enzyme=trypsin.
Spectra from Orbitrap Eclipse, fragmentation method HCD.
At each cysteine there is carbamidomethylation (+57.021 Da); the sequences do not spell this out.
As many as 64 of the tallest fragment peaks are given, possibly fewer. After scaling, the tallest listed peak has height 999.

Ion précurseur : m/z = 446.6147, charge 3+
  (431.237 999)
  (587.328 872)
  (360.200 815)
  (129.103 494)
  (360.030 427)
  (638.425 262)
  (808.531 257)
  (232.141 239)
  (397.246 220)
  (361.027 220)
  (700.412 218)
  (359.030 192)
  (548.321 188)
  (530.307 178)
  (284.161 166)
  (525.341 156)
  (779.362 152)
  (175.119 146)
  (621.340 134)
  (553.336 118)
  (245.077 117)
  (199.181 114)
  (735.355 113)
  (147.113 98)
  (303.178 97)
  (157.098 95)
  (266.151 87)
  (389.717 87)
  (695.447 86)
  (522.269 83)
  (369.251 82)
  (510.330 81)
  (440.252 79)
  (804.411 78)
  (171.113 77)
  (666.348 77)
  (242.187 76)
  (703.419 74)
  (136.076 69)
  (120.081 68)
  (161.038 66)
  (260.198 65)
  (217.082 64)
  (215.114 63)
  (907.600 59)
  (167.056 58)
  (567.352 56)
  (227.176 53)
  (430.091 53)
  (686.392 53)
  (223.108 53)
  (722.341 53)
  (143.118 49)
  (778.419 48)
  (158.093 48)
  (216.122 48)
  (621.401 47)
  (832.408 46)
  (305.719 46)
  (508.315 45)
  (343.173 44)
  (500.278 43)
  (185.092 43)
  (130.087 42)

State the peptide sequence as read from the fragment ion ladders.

Neutral precursor mass: 1336.822 Da, from m/z 446.6147 at charge 3+.

Start at 19.018 (water plus a proton) and follow the y series from the C-terminus:
y1 175.119: +156.101 = R
y2 232.141: +57.022 = G
y3 303.178: +71.037 = A
y4 360.200: +57.022 = G
y5 431.237: +71.037 = A
y6 530.307: +99.070 = V
y7 587.328: +57.021 = G
y8 700.412: +113.084 = L/I
Step from the last y ion to MH+: 637.42 = an unassigned stretch

b ladder, starting at 1.007 for a proton, read from the N-terminus:
b2 242.187: +241.180 = a gap that fits K + L/I (order open)
b? 525.341: +283.154 = an unassigned stretch
b? 638.425: +113.084 = L/I
b? 808.531: +170.106 = a gap that fits A + V, or G + L/I (order open)
b? 907.600: +99.069 = V

Combined: [gap 241.180][gap 283.154]LLGVAGAGR. These steps give only the mass of each gap. L is written for L/I.

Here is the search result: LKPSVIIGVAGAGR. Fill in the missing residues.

241.180 = LK (calculated 241.179)
283.154 = PSV (calculated 283.153)
The whole peptide comes to 1336.819 Da, against 1336.822 measured.

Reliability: 0.95
What each peak is: {"431.237": "y5", "587.328": "y7", "360.200": "y4", "129.103": "internal GV-CO", "638.425": "b6", "808.531": "b8", "232.141": "y2", "397.246": "internal PSVI", "700.412": "y8", "530.307": "y6", "284.161": "internal PSV", "525.341": "b5", "175.119": "y1", "199.181": "internal II-CO", "303.178": "y3", "157.098": "internal GV", "266.151": "internal PSV-H2O", "510.330": "internal PSVII", "171.113": "internal IG", "242.187": "b2", "215.114": "y2-NH3", "907.600": "b9", "567.352": "internal PSVIIG", "227.176": "internal II", "143.118": "internal IG-CO", "158.093": "y1-NH3", "216.122": "y5 2+", "621.401": "b6-NH3", "508.315": "b5-NH3", "343.173": "y4-NH3", "185.092": "internal PS"}